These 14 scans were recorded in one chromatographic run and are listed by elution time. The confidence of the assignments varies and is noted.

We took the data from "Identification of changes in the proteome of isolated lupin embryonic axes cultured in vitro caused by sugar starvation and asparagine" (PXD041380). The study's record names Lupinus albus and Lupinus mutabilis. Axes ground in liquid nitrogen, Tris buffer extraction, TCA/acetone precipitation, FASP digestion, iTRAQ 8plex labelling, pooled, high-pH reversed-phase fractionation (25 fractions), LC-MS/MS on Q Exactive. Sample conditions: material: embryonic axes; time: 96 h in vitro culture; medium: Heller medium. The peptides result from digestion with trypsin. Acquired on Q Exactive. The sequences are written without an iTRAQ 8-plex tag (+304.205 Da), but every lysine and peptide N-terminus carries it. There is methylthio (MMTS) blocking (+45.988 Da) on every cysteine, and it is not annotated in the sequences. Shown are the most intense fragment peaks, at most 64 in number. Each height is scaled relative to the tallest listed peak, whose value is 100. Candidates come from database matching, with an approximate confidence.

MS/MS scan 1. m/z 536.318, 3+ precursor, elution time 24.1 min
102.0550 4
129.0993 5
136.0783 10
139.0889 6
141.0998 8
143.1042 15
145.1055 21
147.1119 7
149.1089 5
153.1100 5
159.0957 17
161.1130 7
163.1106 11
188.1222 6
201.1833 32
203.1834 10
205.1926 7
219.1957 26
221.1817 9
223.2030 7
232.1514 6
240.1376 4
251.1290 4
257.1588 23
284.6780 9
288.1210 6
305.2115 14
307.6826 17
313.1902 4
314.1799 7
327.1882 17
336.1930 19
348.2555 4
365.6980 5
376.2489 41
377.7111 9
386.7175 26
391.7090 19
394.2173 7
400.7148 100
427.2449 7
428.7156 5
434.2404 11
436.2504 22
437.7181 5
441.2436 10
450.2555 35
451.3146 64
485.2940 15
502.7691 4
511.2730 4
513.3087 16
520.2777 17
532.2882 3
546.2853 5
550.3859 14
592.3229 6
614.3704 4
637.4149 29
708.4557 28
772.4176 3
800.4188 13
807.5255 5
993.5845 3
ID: AHTGEVASVK, probability 0.99
Peak labels: Imm-E (102.0550), b2++ (257.1588), int(TGE) (288.1210), whole tag (305.2115), b3++ (307.6826), b4-H2O++ (327.1882), b4++ (336.1930), a1+ (348.2555), b1+ (376.2489), b5-H2O++ (391.7090), b5++ (400.7148), b6-H2O++ (441.2436), b6++ (450.2555), y1+ (451.3146), b2+ (513.3087), b8-H2O++ (520.2777), y2+ (550.3859), y3+ (637.4149), y4+ (708.4557), b5+ (800.4188), y5+ (807.5255), y7+ (993.5845)

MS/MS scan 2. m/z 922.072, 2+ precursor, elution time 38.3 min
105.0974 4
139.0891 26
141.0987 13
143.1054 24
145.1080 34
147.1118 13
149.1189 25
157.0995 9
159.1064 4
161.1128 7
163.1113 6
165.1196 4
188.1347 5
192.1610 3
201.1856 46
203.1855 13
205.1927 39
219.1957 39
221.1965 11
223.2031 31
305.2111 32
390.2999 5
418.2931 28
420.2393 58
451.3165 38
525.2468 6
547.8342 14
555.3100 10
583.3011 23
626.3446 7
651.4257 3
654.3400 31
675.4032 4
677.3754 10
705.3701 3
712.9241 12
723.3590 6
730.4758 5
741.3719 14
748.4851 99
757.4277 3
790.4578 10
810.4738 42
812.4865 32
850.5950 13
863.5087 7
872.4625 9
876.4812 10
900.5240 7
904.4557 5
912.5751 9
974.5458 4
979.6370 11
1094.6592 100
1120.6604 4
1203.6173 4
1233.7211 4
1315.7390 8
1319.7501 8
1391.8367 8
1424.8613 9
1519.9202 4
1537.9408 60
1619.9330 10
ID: IKEDPSLK isolated at M+1, probability 0.99
Peak labels: whole tag (305.2111), a1+ (390.2999), b1+ (418.2931), y1+ (451.3165), b4++ (547.8342), y3+ (651.4257), int(KED) (677.3754), y7++ (712.9241), y4-H2O+ (730.4758), y4+ (748.4851), b2+ (850.5950), y5+ (863.5087), p-H2O++ (912.5751), y6-H2O+ (974.5458), b3+ (979.6370), b4+ (1094.6592), b7+ (1391.8367), y7+ (1424.8613)

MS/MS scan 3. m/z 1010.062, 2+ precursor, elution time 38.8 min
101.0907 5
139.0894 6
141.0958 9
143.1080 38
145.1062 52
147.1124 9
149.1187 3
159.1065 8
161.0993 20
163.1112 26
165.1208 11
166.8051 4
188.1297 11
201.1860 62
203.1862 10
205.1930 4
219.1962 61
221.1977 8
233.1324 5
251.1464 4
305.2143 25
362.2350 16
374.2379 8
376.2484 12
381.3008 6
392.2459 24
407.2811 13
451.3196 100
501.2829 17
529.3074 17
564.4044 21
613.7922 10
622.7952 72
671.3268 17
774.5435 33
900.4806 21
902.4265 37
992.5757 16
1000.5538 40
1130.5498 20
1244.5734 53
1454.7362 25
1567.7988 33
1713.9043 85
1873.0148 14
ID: SHSGNDVENPLIK isolated at M+1, probability 0.99
Peak labels: whole tag (305.2143), b1+ (392.2459), y1+ (451.3196), b2+ (529.3074), y2+ (564.4044), b9-H2O++ (613.7922), b9++ (622.7952), b10++ (671.3268), y4+ (774.5435), b6+ (902.4265), p-H2O++ (1000.5538), b8+ (1130.5498), b9+ (1244.5734), b11+ (1454.7362), b12+ (1567.7988)

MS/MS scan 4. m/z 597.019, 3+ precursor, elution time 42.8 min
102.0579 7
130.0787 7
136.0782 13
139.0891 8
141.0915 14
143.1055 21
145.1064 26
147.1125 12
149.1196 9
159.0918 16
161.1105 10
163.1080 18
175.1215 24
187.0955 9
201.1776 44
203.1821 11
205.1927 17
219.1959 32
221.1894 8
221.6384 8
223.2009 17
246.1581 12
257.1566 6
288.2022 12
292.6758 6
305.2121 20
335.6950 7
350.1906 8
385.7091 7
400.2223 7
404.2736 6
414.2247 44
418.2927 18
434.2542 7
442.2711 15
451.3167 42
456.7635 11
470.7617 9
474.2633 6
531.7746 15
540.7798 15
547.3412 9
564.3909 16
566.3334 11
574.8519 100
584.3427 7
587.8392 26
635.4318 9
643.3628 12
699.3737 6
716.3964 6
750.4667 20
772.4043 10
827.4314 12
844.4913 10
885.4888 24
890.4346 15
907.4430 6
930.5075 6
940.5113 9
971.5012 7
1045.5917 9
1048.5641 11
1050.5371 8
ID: HAAN(deam)AGLVN(deam)ALK, probability 0.99
Peak labels: b1++ (221.6384), b2++ (257.1566), b3++ (292.6758), whole tag (305.2121), b4++ (350.1906), b5++ (385.7091), b6++ (414.2247), b1+ (442.2711), y1+ (451.3167), b7++ (470.7617), b3-H2O+ (566.3334), b3+ (584.3427), y3+ (635.4318), b4+ (699.3737), y4+ (750.4667), b6+ (827.4314), b7+ (940.5113)

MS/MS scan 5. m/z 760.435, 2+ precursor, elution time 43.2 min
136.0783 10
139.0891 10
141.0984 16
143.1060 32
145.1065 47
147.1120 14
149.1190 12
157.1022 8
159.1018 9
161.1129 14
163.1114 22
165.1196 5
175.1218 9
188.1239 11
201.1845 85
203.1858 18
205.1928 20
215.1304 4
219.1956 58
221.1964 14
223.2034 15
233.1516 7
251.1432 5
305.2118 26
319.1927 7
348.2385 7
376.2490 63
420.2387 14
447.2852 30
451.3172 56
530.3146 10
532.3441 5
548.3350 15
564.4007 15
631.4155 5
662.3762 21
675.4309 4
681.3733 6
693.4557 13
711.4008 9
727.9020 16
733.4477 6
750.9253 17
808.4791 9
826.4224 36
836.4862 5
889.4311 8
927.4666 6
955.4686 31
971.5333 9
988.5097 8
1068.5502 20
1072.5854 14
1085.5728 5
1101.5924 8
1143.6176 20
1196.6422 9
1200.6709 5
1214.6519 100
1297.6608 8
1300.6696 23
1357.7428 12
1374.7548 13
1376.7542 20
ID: AATYDEIK isolated at M+1, probability 0.99
Peak labels: Imm-Y (136.0783), whole tag (305.2118), b1+ (376.2490), b2+ (447.2852), y1+ (451.3172), b3+ (548.3350), y2+ (564.4007), y3-H2O+ (675.4309), b4+ (711.4008), p-H2O++ (750.9253), y4+ (808.4791), b5+ (826.4224), a6+ (927.4666), b6+ (955.4686), y5+ (971.5333), b7+ (1068.5502), y6+ (1072.5854), y7+ (1143.6176)

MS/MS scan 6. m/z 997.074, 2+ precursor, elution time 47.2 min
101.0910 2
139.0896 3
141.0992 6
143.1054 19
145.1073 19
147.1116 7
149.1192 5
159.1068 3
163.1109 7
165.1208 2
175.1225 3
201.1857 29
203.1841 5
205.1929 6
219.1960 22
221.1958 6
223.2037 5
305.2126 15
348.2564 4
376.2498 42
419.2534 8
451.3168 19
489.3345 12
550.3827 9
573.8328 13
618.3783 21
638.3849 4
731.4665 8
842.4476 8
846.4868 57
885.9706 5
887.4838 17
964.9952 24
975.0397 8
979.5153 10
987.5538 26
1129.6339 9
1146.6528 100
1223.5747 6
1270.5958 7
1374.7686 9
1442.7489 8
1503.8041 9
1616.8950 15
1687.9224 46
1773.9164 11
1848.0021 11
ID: ALEIDPNNRDVK isolated at M+1, probability 0.99
Peak labels: whole tag (305.2126), a1+ (348.2564), b1+ (376.2498), y1+ (451.3168), b2+ (489.3345), y2+ (550.3827), y7++ (573.8328), b3+ (618.3783), b4+ (731.4665), b5+ (846.4868), p-H2O++ (987.5538), y7-NH3+ (1129.6339), y7+ (1146.6528), y9+ (1374.7686), b10+ (1442.7489), y10+ (1503.8041), y11+ (1616.8950)

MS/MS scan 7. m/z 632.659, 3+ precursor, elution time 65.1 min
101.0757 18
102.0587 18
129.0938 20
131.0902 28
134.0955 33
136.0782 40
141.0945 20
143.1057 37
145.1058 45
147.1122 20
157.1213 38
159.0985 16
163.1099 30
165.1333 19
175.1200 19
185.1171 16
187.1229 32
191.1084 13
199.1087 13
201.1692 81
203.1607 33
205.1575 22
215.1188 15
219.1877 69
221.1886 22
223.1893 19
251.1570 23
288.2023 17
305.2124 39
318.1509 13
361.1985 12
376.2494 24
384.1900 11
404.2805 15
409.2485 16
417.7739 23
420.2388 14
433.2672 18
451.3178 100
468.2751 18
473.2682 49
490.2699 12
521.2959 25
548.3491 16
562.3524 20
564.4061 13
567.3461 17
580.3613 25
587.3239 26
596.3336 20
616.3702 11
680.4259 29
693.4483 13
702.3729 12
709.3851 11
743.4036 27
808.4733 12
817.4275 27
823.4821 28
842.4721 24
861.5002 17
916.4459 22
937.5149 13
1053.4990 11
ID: QYFVHVDDSVPER isolated at M+1, probability 0.75
Peak labels: Imm-Y (136.0782), y1+ (175.1200), whole tag (305.2124), y3-NH3+ (384.1900), b1+ (433.2672), b5++ (490.2699), y5+ (587.3239), b2+ (596.3336), b3+ (743.4036), b4+ (842.4721), y8+ (916.4459), y9+ (1053.4990)

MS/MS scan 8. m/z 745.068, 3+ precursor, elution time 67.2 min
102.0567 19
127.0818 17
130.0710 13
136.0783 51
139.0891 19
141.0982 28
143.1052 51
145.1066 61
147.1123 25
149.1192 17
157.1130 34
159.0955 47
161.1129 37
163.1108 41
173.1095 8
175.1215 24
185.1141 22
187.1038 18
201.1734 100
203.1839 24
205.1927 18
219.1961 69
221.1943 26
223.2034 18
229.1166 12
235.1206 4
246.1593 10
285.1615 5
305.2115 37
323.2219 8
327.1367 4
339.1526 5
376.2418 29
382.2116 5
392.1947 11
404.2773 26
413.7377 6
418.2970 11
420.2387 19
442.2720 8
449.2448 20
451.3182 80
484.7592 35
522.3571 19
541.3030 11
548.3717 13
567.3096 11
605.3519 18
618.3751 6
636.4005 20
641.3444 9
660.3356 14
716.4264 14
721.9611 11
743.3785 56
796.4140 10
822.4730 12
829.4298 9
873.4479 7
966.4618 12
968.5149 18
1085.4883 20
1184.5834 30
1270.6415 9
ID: HTPEGAALEAEWNAK isolated at M+1, probability 0.99
Peak labels: Imm-E (102.0567), whole tag (305.2115), b1+ (442.2720), b6++ (449.2448), y1+ (451.3182), b7++ (484.7592), y2+ (522.3571), b8++ (541.3030), y7-H2O++ (567.3096), y3+ (636.4005), b10++ (641.3444), y4+ (822.4730), b7+ (968.5149)

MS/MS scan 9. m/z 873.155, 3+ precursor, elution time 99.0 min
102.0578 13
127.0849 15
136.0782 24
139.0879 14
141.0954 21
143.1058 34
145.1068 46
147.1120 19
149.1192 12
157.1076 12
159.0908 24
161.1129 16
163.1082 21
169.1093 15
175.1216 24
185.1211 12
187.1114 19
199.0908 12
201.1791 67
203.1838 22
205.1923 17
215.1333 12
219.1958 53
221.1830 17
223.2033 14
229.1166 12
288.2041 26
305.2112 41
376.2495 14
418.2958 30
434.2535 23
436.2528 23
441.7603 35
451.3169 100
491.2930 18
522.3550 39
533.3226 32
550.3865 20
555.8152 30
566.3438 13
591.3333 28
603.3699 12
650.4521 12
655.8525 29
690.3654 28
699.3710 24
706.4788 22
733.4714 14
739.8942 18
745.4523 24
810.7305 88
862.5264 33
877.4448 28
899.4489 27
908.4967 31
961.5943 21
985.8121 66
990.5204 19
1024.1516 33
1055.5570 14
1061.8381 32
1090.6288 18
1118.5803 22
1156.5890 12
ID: AINAAHVEAESVEN(deam)GIGVVK isolated at M+1, probability 0.90
Peak labels: whole tag (305.2112), b1+ (376.2495), b6++ (441.7603), y1+ (451.3169), b7++ (491.2930), y2+ (550.3865), b8++ (555.8152), b9++ (591.3333), b10++ (655.8525), b11-H2O++ (690.3654), b11++ (699.3710), y4+ (706.4788), b12-H2O++ (739.8942), b5+ (745.4523), b15++ (899.4489), y18-H2O++ (1055.5570)

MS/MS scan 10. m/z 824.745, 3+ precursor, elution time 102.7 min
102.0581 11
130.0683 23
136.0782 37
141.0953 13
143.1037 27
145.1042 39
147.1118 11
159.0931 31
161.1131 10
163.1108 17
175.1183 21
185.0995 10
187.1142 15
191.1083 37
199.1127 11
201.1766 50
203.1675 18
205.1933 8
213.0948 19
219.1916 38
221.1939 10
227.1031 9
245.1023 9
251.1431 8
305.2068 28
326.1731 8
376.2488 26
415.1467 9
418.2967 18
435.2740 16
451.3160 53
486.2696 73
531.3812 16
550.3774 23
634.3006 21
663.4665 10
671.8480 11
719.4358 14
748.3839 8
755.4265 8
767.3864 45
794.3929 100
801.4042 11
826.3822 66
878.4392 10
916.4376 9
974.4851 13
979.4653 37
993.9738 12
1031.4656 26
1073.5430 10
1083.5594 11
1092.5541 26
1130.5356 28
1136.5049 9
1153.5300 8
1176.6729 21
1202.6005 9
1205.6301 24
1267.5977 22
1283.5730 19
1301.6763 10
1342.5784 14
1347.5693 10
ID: AFEDPDIIHVDDTVDPVRD, probability 0.99
Peak labels: int(PDI) (326.1731), b1+ (376.2488), y4+ (486.2696), y11++ (634.3006), b9++ (671.8480), b4+ (767.3864), y7+ (801.4042), y8+ (916.4376), b6+ (979.4653), b15++ (993.9738), y9+ (1031.4656), b7+ (1092.5541), y10+ (1130.5356), b8+ (1205.6301), y11+ (1267.5977)

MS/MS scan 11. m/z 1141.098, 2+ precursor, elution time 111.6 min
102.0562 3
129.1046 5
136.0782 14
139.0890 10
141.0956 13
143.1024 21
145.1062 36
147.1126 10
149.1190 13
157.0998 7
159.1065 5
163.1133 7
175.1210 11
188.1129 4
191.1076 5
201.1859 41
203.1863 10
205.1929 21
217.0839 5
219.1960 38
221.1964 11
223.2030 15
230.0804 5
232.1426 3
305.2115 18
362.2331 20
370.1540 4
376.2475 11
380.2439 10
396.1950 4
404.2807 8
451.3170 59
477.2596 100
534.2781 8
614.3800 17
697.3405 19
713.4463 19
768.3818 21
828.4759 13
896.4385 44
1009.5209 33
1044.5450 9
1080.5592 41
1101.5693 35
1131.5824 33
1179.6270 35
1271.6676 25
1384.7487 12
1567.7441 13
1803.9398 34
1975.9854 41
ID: GN(deam)GYAQIAVGTDDVYK isolated at M+1, probability 0.90
Peak labels: whole tag (305.2115), b1+ (362.2331), y1+ (451.3170), b2+ (477.2596), b3+ (534.2781), y2+ (614.3800), b4+ (697.3405), y3+ (713.4463), b5+ (768.3818), y4+ (828.4759), b6+ (896.4385), b7+ (1009.5209), y6+ (1044.5450), b8+ (1080.5592), y7+ (1101.5693), p-H2O++ (1131.5824), b9+ (1179.6270), y9+ (1271.6676), y10+ (1384.7487), b13+ (1567.7441), y14+ (1803.9398)

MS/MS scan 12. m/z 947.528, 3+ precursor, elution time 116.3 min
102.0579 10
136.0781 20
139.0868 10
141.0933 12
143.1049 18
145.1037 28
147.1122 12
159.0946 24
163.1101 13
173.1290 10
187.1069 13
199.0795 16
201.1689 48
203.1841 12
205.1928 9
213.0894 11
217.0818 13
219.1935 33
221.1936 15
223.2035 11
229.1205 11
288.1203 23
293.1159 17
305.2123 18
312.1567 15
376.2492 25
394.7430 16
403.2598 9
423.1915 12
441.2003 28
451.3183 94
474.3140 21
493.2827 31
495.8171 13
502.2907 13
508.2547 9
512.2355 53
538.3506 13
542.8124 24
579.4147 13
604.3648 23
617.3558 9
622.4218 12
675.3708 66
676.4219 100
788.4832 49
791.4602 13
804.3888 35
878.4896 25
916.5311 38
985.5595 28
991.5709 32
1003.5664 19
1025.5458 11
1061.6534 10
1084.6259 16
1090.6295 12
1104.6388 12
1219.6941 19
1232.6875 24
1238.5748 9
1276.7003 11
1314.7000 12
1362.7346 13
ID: not identified

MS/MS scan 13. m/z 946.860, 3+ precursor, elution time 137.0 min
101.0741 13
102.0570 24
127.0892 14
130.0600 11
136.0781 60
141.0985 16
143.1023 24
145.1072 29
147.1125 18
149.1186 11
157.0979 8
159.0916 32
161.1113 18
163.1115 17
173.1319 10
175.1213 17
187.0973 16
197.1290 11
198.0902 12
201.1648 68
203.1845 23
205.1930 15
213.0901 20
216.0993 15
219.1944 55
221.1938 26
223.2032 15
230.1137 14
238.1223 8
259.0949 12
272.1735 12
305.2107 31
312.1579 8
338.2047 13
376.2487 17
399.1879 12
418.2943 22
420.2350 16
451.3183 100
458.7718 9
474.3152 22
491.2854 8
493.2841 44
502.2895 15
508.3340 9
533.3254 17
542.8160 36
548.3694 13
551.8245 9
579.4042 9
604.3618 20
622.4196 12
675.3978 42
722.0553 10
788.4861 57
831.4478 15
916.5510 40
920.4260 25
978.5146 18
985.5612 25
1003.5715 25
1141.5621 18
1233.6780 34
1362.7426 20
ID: LQ(deam)QLQSKACQASQFIGK isolated at M+1, probability 0.20; or LQQ(deam)LQSKACQASQ(deam)FIGK, probability 0.15; or LQQ(deam)LQSKACQ(deam)ASQFIGK, probability 0.10; or LQ(deam)QLQSKACQASQ(deam)FIGK, probability 0.10
Peak labels (top candidate): whole tag (305.2107), b1+ (418.2943), y1+ (451.3183), y2+ (508.3340), b3+ (675.3978), b4+ (788.4861), b5+ (916.5510), b6-H2O+ (985.5612), b6+ (1003.5715)

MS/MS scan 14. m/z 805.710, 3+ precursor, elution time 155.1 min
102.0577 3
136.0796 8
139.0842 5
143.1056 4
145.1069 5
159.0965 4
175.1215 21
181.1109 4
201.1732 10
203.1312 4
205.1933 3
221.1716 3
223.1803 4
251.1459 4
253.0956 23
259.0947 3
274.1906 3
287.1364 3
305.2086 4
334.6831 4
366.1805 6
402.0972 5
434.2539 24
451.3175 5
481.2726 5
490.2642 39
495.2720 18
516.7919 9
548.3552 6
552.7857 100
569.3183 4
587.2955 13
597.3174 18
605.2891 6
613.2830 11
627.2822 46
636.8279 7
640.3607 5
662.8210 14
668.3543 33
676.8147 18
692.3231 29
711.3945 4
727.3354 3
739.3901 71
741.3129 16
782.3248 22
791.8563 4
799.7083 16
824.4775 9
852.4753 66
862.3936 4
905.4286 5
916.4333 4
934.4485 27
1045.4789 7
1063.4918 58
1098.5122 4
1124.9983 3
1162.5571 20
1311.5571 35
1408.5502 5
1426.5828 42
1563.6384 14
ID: unassigned